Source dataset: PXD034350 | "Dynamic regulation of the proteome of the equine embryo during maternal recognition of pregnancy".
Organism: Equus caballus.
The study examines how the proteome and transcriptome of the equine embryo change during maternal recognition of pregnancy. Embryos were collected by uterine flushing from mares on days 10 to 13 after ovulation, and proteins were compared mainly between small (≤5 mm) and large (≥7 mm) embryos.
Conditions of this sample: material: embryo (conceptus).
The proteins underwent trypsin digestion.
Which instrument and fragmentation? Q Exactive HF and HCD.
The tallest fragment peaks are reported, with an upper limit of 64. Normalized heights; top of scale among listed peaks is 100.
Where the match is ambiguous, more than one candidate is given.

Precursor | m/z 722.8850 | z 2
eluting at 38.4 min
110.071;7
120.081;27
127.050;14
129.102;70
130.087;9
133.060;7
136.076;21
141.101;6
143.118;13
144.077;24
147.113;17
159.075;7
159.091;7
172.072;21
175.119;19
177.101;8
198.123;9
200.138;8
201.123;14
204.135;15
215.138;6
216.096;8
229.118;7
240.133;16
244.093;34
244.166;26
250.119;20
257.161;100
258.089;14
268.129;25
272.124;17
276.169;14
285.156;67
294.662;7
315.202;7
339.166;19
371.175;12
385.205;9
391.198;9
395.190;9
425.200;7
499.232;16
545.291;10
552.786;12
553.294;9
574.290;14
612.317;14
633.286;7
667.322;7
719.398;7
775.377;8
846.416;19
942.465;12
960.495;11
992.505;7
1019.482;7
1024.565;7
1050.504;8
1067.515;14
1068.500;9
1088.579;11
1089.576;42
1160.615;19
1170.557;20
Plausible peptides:
* [Carbamidomethyl]-NLAPC[Carbamidomethyl]LQLYAPK: leaning, 65%
Observed mass: 1443.755 Da
What each peak is:
- y_1-H2O, 129.10
- y_1-NH3, 130.09
- imm(Y), 136.08
- a_1, 144.08
- y_1, 147.11
- b_1, 172.07
- y_2, 244.17
- a_2, 257.16
- internal-PC[Carbamidomethyl], 258.09
- b_2-NH3, 268.13
- b_2, 285.16
- y_3, 315.20
- b_3-NH3, 339.17
- internal-PC[Carbamidomethyl]L, 371.18
- internal-PC[Carbamidomethyl]LQ, 499.23
- y_9^2, 545.29
- internal-PC[Carbamidomethyl]LQL, 612.32
- internal-PC[Carbamidomethyl]LQLY, 775.38
- y_9, 1089.58
- y_10, 1160.62